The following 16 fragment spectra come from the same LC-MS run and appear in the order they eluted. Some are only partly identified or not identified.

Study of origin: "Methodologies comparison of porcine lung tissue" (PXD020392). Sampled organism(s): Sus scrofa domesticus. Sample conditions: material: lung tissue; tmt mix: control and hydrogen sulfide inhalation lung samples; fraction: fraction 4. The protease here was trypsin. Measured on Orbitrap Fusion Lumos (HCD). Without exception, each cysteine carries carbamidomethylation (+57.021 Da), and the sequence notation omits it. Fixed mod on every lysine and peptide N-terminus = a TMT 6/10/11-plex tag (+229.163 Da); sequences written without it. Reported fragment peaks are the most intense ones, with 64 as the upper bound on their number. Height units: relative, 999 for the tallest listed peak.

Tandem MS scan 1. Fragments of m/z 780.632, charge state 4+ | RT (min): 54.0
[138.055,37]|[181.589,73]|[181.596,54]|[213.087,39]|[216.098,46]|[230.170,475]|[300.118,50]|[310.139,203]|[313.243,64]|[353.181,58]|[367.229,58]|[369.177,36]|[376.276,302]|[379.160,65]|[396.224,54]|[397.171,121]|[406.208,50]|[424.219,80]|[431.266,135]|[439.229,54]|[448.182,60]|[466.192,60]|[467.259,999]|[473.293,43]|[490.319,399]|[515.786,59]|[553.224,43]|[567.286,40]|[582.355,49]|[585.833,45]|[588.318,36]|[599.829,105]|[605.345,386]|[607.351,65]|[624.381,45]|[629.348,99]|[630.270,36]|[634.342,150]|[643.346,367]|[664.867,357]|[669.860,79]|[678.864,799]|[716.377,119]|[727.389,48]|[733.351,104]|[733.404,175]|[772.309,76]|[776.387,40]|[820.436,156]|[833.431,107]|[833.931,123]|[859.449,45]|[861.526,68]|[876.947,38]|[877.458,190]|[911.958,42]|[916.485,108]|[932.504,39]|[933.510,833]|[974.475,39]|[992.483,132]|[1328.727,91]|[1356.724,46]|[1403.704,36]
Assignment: HTRPPDPPASAPPDSSSSNN[Deamidated]GSQDNK
How sure: probable
Matched intensity: 80%
Measured neutral mass: 3118.499 Da
Stretches of unproven order: T2-R3, P4-D6, P8-A9, P13-D14, S16-N19
Fragment ions: 213.087 internal PD, 216.098 internal SQ, 230.170 whole tag, 300.118 internal PDS, 310.139 internal PPD, 353.181 internal PPAS, 367.229 b_1, 376.276 y_1, 397.171 internal PPDS, 424.219 internal PPASA, 439.229 y_6^2, 467.259 b_6^2, 473.293 y_2-NH3, 490.319 y_2, 515.786 b_7^2, 588.318 y_3-NH3, 599.829 b_9^2, 605.345 y_3, 607.351 b_3-NH3, 624.381 b_3, 634.342 b_10-H2O^2, 643.346 b_10^2, 669.860 b_11-H2O^2, 678.864 b_11^2, 716.377 y_4-NH3, 727.389 b_12^2, 733.404 y_4, 820.436 y_5, 833.431 b_14^2, 833.931 b_14^2 iso1, 859.449 y_6-H2O, 876.947 b_15^2, 877.458 y_6, 916.485 b_6-NH3, 933.510 b_6, 974.475 y_7-H2O, 992.483 y_7, 1328.727 a_11, 1356.724 b_11

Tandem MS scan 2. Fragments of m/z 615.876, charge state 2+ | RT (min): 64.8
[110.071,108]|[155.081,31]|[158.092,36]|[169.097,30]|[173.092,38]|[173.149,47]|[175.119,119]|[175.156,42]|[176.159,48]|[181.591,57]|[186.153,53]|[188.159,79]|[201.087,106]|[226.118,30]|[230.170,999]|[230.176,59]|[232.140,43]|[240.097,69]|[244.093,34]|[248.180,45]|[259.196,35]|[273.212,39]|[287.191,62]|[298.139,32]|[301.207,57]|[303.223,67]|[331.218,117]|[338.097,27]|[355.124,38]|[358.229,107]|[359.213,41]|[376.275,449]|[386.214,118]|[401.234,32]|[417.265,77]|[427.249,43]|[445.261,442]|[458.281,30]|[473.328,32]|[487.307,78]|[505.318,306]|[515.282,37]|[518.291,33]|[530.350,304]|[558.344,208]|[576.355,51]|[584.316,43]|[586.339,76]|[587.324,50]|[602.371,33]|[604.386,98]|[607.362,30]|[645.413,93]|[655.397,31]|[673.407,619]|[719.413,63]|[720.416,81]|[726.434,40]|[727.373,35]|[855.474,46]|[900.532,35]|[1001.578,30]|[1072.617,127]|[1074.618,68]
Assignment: TNIPAEK
How sure: secure
Matched intensity: 63%
Measured neutral mass: 1229.737 Da
Specificity: one end was not made by the enzyme
Stretches of unproven order: none
Fragment ions: 169.097 internal PA, 173.092 internal AE-CO, 201.087 internal AE, 230.170 whole tag, 298.139 internal PAE, 303.223 a_1, 331.218 b_1, 376.275 y_1, 417.265 a_2, 427.249 b_2-H2O, 445.261 b_2, 487.307 y_2-H2O, 505.318 y_2, 530.350 a_3, 558.344 b_3, 576.355 y_3, 607.362 prec-NH3^2, 655.397 b_4, 673.407 y_4, 726.434 b_5, 855.474 b_6, 900.532 y_6

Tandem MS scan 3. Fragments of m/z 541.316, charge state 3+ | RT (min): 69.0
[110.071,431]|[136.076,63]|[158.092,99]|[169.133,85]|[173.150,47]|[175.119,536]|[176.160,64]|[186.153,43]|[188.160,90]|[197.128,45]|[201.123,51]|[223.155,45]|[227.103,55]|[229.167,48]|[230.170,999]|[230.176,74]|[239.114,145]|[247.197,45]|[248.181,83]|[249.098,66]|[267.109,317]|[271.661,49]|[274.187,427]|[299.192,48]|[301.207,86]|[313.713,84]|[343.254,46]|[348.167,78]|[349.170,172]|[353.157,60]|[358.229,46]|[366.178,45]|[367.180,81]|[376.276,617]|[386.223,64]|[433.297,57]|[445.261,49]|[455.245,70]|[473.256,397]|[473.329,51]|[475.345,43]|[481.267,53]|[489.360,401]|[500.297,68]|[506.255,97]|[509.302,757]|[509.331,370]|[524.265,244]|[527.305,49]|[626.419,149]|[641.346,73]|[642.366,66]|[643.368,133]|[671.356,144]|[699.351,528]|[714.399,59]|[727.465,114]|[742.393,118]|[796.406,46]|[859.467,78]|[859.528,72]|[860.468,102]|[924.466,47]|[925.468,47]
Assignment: S[Dehydrated]SSPEPVTHLK
How sure: favoured
Could also be: SS[Dehydrated]SPEPVTHLK, outside chance; SSS[Dehydrated]PEPVTHLK, outside chance
Measured neutral mass: 1620.926 Da
Fragment ions under the best match: 110.071 imm. H, 230.170 whole tag, 299.192 b_1, 313.713 y_3^2, 358.229 a_2, 376.276 y_1, 386.223 b_2, 445.261 a_3, 455.245 b_3-H2O, 473.256 b_3, 489.360 y_2, 626.419 y_3, 671.356 a_5, 699.351 b_5, 727.465 y_4, 796.406 b_6

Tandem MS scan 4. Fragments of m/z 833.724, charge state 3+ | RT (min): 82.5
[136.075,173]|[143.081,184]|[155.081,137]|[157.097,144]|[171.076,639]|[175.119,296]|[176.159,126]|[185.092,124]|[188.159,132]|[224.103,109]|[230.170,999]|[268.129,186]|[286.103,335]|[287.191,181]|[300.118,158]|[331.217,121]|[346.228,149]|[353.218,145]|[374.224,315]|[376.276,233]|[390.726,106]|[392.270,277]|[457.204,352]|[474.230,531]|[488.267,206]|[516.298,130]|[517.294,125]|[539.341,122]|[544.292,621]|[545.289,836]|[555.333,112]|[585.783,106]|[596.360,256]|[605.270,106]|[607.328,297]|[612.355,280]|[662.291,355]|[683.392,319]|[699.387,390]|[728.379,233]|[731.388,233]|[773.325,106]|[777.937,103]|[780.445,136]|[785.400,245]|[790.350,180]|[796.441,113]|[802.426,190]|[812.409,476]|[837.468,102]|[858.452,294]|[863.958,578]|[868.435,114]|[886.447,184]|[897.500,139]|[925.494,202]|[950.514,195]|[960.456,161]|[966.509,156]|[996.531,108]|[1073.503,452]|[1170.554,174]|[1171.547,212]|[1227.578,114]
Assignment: GSP[Oxidation]GPSGTP[Oxidation]GDTGPP[Oxidation]GLQGMP[Oxidation]GER
How sure: favoured
Measured neutral mass: 2498.150 Da
Fragment ions: 175.119 y_1, 230.170 whole tag, 268.129 internal P[Oxidation]GP, 286.103 internal P[Oxidation]GD, 287.191 b_1, 300.118 internal P[Oxidation]GE, 346.228 a_2, 374.224 b_2, 457.204 y_4-NH3, 474.230 y_4, 516.298 a_4, 544.292 b_4, 585.783 y_11^2, 605.270 y_5, 662.291 y_6, 728.379 b_6, 773.325 y_7-NH3, 785.400 b_7, 790.350 y_7, 858.452 a_8, 868.435 b_8-H2O, 886.447 b_8, 960.456 y_9, 1073.503 y_10, 1170.554 y_11, 1171.547 b_11, 1227.578 y_12

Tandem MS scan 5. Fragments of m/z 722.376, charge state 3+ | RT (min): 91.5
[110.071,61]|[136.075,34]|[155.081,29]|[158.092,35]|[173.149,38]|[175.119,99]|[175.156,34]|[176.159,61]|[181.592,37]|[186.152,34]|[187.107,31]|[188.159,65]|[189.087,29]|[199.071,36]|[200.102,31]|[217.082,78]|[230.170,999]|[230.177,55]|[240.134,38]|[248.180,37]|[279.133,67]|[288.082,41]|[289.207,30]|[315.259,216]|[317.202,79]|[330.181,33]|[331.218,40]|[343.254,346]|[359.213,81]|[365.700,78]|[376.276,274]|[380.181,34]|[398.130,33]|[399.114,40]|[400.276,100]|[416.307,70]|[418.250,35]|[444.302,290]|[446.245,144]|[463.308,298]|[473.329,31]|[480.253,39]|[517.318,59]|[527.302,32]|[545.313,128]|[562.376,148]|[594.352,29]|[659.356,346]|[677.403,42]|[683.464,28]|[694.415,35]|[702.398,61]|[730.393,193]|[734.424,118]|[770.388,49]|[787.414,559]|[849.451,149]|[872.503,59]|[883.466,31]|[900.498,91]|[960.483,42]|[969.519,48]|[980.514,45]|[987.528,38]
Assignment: ESVNAGLSEAQN[Deamidated]GDVSK via the M+1 peak
How sure: probable
Matched intensity: 66%
Measured neutral mass: 2164.106 Da (M+1 peak)
Stretches of unproven order: E9-Q11
Fragment ions: 187.107 internal SV, 189.087 internal SE-CO, 199.071 internal SE-H2O, 200.102 internal AQ, 217.082 internal SE, 230.170 whole tag, 288.082 internal N[Deamidated]GD, 331.218 a_1, 359.213 b_1, 376.276 y_1, 418.250 a_2, 446.245 b_2, 463.308 y_2, 480.253 y_7-H2O^2, 517.318 a_3, 527.302 b_3-H2O, 545.313 b_3, 562.376 y_3, 659.356 b_4, 677.403 y_4, 702.398 a_5, 730.393 b_5, 734.424 y_5, 770.388 b_6-NH3, 787.414 b_6, 849.451 y_6, 872.503 a_7, 883.466 b_7-NH3, 900.498 b_7, 960.483 y_7-NH3, 969.519 b_8-H2O, 987.528 b_8

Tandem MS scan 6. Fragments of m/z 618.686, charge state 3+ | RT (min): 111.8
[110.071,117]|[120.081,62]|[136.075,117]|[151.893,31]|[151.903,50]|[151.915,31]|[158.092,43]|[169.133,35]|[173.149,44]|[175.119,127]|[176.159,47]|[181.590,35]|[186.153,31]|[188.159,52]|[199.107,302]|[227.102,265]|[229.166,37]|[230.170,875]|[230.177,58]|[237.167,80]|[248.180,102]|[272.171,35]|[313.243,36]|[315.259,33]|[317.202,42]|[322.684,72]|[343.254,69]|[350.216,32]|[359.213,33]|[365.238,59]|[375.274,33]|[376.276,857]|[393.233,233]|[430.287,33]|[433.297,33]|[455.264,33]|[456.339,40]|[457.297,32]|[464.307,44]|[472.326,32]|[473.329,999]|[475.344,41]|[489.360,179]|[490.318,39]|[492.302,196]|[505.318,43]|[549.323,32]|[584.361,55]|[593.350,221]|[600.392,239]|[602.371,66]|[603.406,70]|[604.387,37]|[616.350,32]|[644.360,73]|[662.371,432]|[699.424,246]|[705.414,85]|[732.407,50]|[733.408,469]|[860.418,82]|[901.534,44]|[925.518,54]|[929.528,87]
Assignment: YVTS[Dehydrated]APVPEPEPK
How sure: probable
Matched intensity: 72%
Measured neutral mass: 1853.036 Da
Stretches of unproven order: P6-V7, P8-E9
Fragment ions: 136.075 imm. Y, 199.107 internal PE-CO, 227.102 internal PE, 230.170 whole tag, 237.167 y_2^2, 350.216 y_4^2, 365.238 a_1, 376.276 y_1, 393.233 b_1, 464.307 a_2, 473.329 y_2, 492.302 b_2, 584.361 y_3-H2O, 593.350 b_3, 602.371 y_3, 644.360 b_4-H2O, 662.371 b_4, 699.424 y_4, 705.414 a_5, 733.408 b_5, 901.534 a_7, 925.518 y_6, 929.528 b_7

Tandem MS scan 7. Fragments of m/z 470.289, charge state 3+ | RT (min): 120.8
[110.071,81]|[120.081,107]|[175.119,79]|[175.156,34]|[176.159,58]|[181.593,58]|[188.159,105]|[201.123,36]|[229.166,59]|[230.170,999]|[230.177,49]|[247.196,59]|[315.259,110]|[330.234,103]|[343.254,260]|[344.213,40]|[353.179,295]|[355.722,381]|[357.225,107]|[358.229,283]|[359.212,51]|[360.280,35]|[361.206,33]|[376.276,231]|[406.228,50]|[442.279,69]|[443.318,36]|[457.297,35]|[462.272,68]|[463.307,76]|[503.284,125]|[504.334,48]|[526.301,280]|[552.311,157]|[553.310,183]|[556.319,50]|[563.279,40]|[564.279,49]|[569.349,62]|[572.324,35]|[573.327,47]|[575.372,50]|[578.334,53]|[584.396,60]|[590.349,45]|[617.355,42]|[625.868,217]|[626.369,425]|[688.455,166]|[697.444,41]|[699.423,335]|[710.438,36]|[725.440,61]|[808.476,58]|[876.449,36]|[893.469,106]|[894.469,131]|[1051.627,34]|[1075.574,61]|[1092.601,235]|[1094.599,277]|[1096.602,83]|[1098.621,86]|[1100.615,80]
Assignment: unidentified
Measured neutral mass: 1407.845 Da

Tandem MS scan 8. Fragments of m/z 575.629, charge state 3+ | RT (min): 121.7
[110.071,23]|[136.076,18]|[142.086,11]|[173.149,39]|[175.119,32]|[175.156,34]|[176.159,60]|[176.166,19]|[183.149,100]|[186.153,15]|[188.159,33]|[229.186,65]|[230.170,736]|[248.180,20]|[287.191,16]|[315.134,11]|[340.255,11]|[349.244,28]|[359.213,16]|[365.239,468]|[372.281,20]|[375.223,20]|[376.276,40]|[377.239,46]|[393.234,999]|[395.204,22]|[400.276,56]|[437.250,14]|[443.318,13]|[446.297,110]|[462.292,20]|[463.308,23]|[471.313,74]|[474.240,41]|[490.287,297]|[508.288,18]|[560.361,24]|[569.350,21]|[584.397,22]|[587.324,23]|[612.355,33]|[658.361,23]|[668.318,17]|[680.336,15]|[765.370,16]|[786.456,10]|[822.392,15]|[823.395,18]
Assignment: EDLAEGSLQDYVR via the M+1 peak
How sure: favoured
Measured neutral mass: 1723.865 Da (M+1 peak)
Fragment ions: 136.076 imm. Y, 175.119 y_1, 230.170 whole tag, 359.213 b_1, 437.250 y_3, 474.240 b_2, 587.324 b_3, 658.361 b_4, 680.336 y_5

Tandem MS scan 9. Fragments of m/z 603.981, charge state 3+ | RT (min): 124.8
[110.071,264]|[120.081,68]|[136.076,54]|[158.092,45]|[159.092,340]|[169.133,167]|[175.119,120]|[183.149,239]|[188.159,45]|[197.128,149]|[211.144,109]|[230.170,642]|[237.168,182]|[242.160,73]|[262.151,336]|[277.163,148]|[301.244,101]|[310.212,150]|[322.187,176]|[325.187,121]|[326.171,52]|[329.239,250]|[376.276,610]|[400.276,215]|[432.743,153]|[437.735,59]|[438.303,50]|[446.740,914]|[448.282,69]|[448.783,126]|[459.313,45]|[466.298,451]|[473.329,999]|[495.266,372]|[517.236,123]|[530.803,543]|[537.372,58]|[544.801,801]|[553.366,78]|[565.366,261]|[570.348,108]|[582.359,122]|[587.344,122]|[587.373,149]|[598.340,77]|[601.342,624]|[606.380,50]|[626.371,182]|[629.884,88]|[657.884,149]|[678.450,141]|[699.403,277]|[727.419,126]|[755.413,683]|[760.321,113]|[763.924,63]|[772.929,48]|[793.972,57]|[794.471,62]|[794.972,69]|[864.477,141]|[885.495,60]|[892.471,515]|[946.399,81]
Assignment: VHVLWWNES[Dehydrated]ADSR
How sure: uncertain
Could also be: VHVLWWNESAD[Dehydrated]SR, outside chance
Measured neutral mass: 1808.921 Da
Fragment ions under the best match: 110.071 imm. H, 158.092 y_1-NH3, 159.092 imm. W, 175.119 y_1, 230.170 whole tag, 262.151 y_2, 301.244 a_1, 329.239 b_1, 438.303 a_2, 466.298 b_2, 517.236 y_5, 537.372 a_3, 565.366 b_3, 678.450 b_4, 760.321 y_7, 946.399 y_8

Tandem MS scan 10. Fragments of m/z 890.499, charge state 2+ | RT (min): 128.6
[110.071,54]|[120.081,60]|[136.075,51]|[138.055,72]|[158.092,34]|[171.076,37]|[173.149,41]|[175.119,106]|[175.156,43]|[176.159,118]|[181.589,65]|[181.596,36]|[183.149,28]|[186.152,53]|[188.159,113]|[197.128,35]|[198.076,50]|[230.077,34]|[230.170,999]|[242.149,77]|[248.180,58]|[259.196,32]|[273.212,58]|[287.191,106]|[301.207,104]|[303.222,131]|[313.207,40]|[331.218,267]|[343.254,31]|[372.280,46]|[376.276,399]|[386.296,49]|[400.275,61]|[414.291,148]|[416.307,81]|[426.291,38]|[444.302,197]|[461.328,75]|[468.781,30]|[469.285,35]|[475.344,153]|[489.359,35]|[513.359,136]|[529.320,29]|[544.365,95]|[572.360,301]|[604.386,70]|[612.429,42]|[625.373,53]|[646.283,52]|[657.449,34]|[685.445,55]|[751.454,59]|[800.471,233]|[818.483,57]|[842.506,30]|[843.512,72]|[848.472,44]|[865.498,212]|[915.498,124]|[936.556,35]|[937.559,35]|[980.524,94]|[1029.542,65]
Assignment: TLQLDN[Deamidated]NFEVK
How sure: secure
Matched intensity: 62%
Measured neutral mass: 1778.983 Da
Stretches of unproven order: none
Fragment ions: 120.081 imm. F, 230.077 internal N[Deamidated]N, 230.170 whole tag, 242.149 internal LQ, 303.222 a_1, 331.218 b_1, 376.276 y_1, 416.307 a_2, 426.291 b_2-H2O, 444.302 b_2, 475.344 y_2, 544.365 a_3, 572.360 b_3, 604.386 y_3, 657.449 a_4, 685.445 b_4, 751.454 y_4, 800.471 b_5, 848.472 y_5-NH3, 865.498 y_5, 915.498 b_6, 980.524 y_6, 1029.542 b_7

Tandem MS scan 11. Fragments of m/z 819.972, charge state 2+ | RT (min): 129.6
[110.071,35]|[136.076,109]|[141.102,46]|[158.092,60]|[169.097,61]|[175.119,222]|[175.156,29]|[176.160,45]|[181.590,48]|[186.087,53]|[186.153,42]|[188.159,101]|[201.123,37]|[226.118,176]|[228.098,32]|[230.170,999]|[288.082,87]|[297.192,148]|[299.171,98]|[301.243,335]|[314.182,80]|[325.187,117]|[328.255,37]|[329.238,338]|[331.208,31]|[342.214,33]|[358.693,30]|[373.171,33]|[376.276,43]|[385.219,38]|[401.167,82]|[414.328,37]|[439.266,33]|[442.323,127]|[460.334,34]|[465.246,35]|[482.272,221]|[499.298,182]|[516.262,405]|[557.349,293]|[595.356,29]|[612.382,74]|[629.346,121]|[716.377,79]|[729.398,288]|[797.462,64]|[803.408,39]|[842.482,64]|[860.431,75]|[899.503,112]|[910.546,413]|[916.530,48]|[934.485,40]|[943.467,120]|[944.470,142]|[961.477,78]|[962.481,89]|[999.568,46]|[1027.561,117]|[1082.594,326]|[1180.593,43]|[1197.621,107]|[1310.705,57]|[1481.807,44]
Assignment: VLN[Deamidated]GDLGQLPAGVR
How sure: secure
Matched intensity: 71%
Measured neutral mass: 1637.929 Da
Stretches of unproven order: G4-D5, P10-A11, G12-V13
Fragment ions: 141.102 internal PA-CO, 158.092 y_1-NH3, 169.097 internal PA, 175.119 y_1, 186.087 internal GQ, 226.118 internal PAG, 230.170 whole tag, 288.082 internal N[Deamidated]GD, 299.171 internal LGQ, 301.243 a_1, 314.182 y_3-NH3, 325.187 internal PAGV, 329.238 b_1, 331.208 y_3, 385.219 y_4-NH3, 401.167 internal LN[Deamidated]GD, 414.328 a_2, 442.323 b_2, 482.272 y_5-NH3, 499.298 y_5, 557.349 b_3, 595.356 y_6-NH3, 612.382 y_6, 729.398 b_5, 797.462 y_8, 842.482 b_6, 899.503 b_7, 910.546 y_9, 999.568 a_8, 1027.561 b_8, 1082.594 y_11, 1180.593 y_12-NH3, 1197.621 y_12, 1310.705 y_13

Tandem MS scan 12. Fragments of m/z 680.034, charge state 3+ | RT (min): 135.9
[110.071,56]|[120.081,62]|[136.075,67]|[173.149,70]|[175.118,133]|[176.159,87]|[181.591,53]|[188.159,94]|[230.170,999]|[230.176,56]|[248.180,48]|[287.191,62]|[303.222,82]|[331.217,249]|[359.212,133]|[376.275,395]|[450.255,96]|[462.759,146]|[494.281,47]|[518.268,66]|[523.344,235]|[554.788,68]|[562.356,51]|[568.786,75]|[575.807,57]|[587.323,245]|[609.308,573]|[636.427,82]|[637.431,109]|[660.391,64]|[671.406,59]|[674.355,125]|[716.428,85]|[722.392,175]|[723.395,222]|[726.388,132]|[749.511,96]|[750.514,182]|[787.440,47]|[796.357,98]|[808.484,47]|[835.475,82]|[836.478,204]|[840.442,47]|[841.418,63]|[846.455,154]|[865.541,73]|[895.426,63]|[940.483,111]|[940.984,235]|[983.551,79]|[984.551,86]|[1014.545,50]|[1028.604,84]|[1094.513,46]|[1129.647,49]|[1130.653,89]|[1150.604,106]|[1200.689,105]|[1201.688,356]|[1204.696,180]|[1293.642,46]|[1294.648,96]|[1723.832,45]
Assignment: ELDSITPEVSPGWK with a sodium ion in place of a proton (+21.982 Da); the site is not settled
How sure: probable
Measured neutral mass: 2037.080 Da
Fragment ions: 230.170 whole tag, 331.217 a_1, 359.212 b_1, 376.275 y_1, 562.356 y_2, 575.807 y_8^2, 587.323 b_3, 674.355 b_4, 716.428 y_4, 726.388 y_11^2, 787.440 b_5, 840.442 y_13^2, 1150.604 y_8

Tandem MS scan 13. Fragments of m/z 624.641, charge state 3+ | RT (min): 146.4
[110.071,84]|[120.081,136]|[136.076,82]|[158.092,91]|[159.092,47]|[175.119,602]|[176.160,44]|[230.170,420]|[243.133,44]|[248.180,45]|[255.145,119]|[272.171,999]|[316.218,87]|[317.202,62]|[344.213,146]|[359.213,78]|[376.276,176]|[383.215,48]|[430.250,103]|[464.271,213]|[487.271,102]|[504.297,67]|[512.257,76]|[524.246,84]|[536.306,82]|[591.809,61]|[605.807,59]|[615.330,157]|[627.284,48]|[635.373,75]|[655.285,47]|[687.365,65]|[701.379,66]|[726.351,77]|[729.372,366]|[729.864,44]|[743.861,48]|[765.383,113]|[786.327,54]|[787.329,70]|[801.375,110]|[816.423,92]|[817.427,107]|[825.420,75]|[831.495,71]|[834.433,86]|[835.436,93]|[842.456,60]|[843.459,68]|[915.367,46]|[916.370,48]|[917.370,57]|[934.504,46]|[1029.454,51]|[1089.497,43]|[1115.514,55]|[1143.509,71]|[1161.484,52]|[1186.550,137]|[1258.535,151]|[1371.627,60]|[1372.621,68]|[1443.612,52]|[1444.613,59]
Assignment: EAGQNLLEMMAYDR via the M+2 peak
How sure: secure
Matched intensity: 36%
Measured neutral mass: 1870.901 Da (M+2 peak)
Stretches of unproven order: A11-D13
Fragment ions: 136.076 imm. Y, 158.092 y_1-NH3, 175.119 y_1, 230.170 whole tag, 359.213 b_1, 430.250 b_2, 487.271 b_3, 524.246 y_4, 615.330 b_4, 655.285 y_5, 701.379 a_5, 729.372 b_5, 786.327 y_6, 787.329 y_6 iso1, 842.456 b_6, 843.459 b_6 iso1, 915.367 y_7, 916.370 y_7 iso1, 917.370 y_7 iso2

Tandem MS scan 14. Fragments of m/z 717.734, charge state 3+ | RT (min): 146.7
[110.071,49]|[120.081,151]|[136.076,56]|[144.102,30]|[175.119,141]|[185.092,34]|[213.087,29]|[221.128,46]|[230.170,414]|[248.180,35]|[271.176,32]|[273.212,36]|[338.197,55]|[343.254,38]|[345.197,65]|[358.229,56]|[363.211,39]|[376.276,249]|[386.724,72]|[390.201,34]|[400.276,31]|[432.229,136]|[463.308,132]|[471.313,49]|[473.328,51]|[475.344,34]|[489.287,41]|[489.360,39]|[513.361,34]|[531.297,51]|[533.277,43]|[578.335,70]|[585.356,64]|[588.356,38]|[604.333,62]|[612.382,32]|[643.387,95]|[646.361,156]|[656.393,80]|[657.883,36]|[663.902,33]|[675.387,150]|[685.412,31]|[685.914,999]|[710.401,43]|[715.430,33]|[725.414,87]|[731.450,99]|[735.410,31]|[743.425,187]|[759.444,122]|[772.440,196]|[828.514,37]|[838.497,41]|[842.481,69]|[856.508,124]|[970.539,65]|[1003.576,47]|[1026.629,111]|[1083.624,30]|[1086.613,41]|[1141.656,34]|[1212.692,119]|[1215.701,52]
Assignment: QLNASLFTFQPPDSK
How sure: secure
Matched intensity: 41%
Measured neutral mass: 2150.180 Da
Specificity: one end was not made by the enzyme
Stretches of unproven order: T8-Q10
Fragment ions: 120.081 imm. F, 230.170 whole tag, 338.197 y_4^2, 358.229 b_1, 376.276 y_1, 386.724 y_5^2, 463.308 y_2, 471.313 b_2, 578.335 y_3, 585.356 b_3, 656.393 b_4, 675.387 y_4, 715.430 a_5, 725.414 b_5-H2O, 743.425 b_5, 772.440 y_5, 828.514 a_6, 838.497 b_6-H2O, 856.508 b_6, 1003.576 b_7, 1086.613 b_8-H2O

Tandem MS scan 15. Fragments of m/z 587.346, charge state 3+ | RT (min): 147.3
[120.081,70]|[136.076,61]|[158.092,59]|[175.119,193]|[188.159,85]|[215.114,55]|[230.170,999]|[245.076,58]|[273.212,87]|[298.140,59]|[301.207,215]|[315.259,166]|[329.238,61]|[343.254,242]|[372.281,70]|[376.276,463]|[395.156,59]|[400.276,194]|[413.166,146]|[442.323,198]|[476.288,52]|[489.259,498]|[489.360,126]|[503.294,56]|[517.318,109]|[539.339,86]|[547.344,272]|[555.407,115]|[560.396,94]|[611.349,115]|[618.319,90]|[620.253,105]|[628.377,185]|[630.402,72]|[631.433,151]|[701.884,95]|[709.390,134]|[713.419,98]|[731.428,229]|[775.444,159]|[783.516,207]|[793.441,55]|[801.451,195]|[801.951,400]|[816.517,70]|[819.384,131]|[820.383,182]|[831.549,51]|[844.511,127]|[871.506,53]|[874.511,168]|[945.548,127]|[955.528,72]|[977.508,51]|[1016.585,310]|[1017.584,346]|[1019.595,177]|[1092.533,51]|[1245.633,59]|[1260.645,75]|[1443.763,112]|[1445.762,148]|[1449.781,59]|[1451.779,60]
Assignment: IVLLDSSLEYK plus a sodium ion in place of a proton (+21.982 Da), site not determined
How sure: probable
Measured neutral mass: 1759.016 Da
Fragment ions: 136.076 imm. Y, 230.170 whole tag, 315.259 a_1, 343.254 b_1, 376.276 y_1, 442.323 b_2, 489.259 y_6^2, 539.339 y_2, 555.407 b_3, 709.390 y_10^2, 783.516 b_5, 977.508 y_6, 1092.533 y_7

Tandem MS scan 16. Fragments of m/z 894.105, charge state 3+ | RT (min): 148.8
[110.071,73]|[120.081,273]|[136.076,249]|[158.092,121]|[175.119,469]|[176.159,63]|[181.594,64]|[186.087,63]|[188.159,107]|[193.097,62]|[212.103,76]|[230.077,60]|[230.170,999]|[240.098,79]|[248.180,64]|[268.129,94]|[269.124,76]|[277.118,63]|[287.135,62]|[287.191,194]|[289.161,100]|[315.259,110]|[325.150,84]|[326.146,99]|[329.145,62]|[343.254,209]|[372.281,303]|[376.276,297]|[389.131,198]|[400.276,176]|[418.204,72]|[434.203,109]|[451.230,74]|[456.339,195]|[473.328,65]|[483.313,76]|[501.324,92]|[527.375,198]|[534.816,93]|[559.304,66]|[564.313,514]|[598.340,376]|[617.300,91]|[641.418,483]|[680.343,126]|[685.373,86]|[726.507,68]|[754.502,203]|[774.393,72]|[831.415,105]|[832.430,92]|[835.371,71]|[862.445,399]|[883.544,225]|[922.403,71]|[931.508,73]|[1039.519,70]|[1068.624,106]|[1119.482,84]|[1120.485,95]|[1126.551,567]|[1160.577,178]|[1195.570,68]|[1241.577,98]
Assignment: ILANLEQGLAEDGGM[Oxidation]SSMAQENR via the M+1 peak
How sure: secure
Matched intensity: 40%
Measured neutral mass: 2679.293 Da (M+1 peak)
Stretches of unproven order: Q7-G8, L9-M15, S17-M18, A19-Q20
Fragment ions: 158.092 y_1-NH3, 175.119 y_1, 230.077 internal DGG, 230.170 whole tag, 289.161 y_2, 315.259 a_1, 329.145 internal AQE, 343.254 b_1, 418.204 y_3, 456.339 b_2, 527.375 b_3, 617.300 y_5, 641.418 b_4, 726.507 a_5, 754.502 b_5, 835.371 y_7, 883.544 b_6, 922.403 y_8, 1068.624 b_8, 1119.482 y_11-CH4SO, 1120.485 y_11-CH4SO iso1